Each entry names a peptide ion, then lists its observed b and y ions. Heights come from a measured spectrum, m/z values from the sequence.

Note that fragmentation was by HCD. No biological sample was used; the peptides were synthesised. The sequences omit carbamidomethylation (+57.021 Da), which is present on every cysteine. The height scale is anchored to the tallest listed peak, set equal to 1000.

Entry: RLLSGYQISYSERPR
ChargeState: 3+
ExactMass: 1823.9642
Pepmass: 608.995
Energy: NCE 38
175.119 (255) y1,
214.640 (330) y3 2+,
270.192 (32) b2,
272.172 (404) y2,
279.161 (32) y4 2+,
322.677 (53) y5 2+,
345.700 (85) b6 2+,
383.277 (74) b3,
404.209 (128) y6 2+,
409.730 (53) b7 2+,
428.273 (85) y3,
447.725 (181) y7 2+,
466.272 (21) b8 2+,
470.309 (85) b4,
504.267 (106) y8 2+,
509.788 (21) b9 2+,
527.330 (1000) b5,
557.315 (64) y4,
568.296 (74) y9 2+,
591.319 (21) b10 2+,
644.347 (245) y5,
649.828 (21) y10 2+,
678.339 (64) y11 2+,
690.393 (1000) b6,
721.855 (202) y12 2+,
777.407 (96) b13 2+,
778.397 (287) y13 2+,
807.411 (192) y6,
818.452 (904) b7,
825.934 (96) b14 2+,
834.939 (436) y14 2+,
894.443 (415) y7,
931.536 (74) b8,
1007.527 (117) y8,
1018.568 (85) b9,
1135.585 (11) y9,
1397.706 (64) b12
$$$$

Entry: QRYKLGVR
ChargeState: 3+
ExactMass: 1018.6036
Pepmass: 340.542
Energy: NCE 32
175.119 (350) y1,
222.650 (10) y4 2+,
274.187 (80) y2,
285.167 (140) b2,
331.209 (1000) y3,
345.208 (30) b5 2+,
444.293 (440) y4,
446.280 (40) y7 2+,
448.230 (120) b3,
572.388 (30) y5,
576.325 (190) b4,
735.451 (20) y6
$$$$

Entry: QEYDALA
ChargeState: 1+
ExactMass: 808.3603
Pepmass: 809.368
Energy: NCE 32
258.108 (1000) b2,
421.172 (532) b3,
536.199 (447) b4,
607.236 (447) b5
$$$$

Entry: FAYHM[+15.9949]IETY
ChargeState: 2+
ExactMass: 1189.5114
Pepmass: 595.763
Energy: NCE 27
182.081 (1000) y1,
219.113 (180) b2,
283.129 (890) y2,
333.639 (40) b5 2+,
390.181 (70) b6 2+,
412.171 (20) y3,
454.702 (180) b7 2+,
505.226 (160) b8 2+,
519.235 (120) b4,
666.270 (250) b5,
779.354 (260) b6,
809.350 (20) y6,
908.397 (470) b7,
972.413 (40) y7,
1009.445 (150) b8,
1043.450 (20) y8
$$$$

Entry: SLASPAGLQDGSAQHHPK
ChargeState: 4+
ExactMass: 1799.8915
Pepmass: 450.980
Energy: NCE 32
147.113 (361) y1,
201.123 (608) b2,
244.166 (1000) y2,
272.160 (217) b3,
359.193 (340) b4,
381.224 (289) y3,
402.709 (93) y7 2+,
431.220 (464) y8 2+,
456.245 (165) b5,
481.576 (381) y14 3+,
488.733 (474) y9 2+,
518.283 (196) y4,
527.282 (52) b6,
552.763 (320) y10 2+,
584.304 (278) b7,
609.305 (72) y11 2+,
637.815 (485) y12 2+,
646.342 (186) y5,
673.334 (258) y13 2+,
717.379 (217) y6,
721.860 (144) y14 2+,
804.411 (144) y7,
861.433 (247) y8,
976.460 (186) y9,
1104.518 (52) y10
$$$$

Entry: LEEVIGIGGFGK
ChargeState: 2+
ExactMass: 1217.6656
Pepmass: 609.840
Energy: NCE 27
147.113 (10) y1,
204.134 (60) y2,
243.134 (730) b2,
351.203 (40) y3,
372.177 (520) b3,
374.721 (30) y8 2+,
408.224 (60) y4,
465.246 (370) y5,
471.245 (380) b4,
488.777 (10) y10 2+,
578.330 (120) y6,
584.329 (80) b5,
635.351 (1000) y7,
641.350 (50) b6,
748.435 (780) y8,
754.435 (20) b7,
847.504 (310) y9,
976.546 (670) y10,
1105.589 (90) y11
$$$$

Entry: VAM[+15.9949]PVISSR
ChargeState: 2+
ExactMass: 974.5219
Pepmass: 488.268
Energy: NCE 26
171.113 (90) b2,
318.148 (160) b3,
329.698 (60) y6 2+,
349.183 (50) y3,
403.215 (260) y7 2+,
438.734 (20) y8 2+,
462.267 (60) y4,
561.336 (30) y5,
658.388 (1000) y6,
805.424 (70) y7,
876.461 (20) y8
$$$$